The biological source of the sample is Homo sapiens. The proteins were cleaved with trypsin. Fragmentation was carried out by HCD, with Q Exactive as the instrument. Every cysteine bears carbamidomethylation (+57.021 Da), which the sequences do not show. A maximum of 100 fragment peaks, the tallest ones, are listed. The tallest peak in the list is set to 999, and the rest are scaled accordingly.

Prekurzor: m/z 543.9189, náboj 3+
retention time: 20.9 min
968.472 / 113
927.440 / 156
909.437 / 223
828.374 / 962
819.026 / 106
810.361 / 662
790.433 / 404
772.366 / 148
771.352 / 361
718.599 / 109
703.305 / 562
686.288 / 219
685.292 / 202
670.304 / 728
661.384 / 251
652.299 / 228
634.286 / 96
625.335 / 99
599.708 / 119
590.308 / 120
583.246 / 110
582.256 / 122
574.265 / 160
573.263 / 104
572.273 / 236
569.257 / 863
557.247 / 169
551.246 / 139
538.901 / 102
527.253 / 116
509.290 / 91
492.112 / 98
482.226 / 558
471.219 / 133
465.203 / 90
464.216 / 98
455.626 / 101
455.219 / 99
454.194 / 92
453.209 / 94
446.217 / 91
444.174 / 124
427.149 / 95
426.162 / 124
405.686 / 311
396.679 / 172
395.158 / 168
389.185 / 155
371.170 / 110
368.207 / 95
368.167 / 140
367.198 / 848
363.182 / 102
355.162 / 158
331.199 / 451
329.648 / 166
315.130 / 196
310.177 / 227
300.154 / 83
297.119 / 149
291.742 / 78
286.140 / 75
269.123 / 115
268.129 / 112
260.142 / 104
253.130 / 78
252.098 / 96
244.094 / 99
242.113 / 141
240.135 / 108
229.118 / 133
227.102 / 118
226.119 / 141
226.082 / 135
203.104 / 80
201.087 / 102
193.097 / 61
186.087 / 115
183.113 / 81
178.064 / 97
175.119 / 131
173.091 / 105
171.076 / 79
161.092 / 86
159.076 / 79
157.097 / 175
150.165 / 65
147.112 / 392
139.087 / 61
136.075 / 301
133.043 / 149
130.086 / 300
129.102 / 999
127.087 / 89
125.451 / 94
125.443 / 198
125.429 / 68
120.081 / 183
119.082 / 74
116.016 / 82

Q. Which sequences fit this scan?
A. MKENAEVGTTSN[+0.9840]GYK [0.99]

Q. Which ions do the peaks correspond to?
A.
* 129.10 = y1-H2O
* 130.09 = y1-NH3
* 136.08 = immonium Y
* 147.11 = y1
* 157.10 = internal VG
* 159.08 = internal GT
* 173.09 = internal AE-CO
* 186.09 = internal NA
* 201.09 = internal AE
* 203.10 = internal TT
* 226.08 = internal EN-H2O
* 229.12 = internal EV
* 244.09 = internal EN
* 260.14 = b2
* 268.13 = internal EVG-H2O
* 286.14 = internal EVG
* 297.12 = internal ENA-H2O
* 300.15 = internal AEV
* 310.18 = y2
* 315.13 = internal ENA
* 367.20 = y3
* 389.19 = b3
* 405.69 = y8-H2O²⁺
* 444.17 = internal ENAE
* 455.22 = y9-H2O²⁺
* 464.22 = y4-H2O
* 482.23 = y4
* 551.25 = y5-H2O
* 569.26 = y5
* 574.27 = b5
* 652.30 = y6-H2O
* 670.30 = y6
* 685.29 = b6-H2O
* 703.31 = b6
* 771.35 = y7
* 810.36 = y8-H2O
* 828.37 = y8
* 909.44 = y9-H2O
* 927.44 = y9

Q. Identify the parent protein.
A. Desmocollin-2 (DSC2, Q02487), residues 480 to 494.

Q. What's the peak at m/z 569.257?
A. mz=569.257; ion=y5; description=the last 5 residues (SNGYK), charge 1+

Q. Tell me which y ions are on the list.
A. y1, y2, y3, y4, y5, y6, y7, y8 and y9.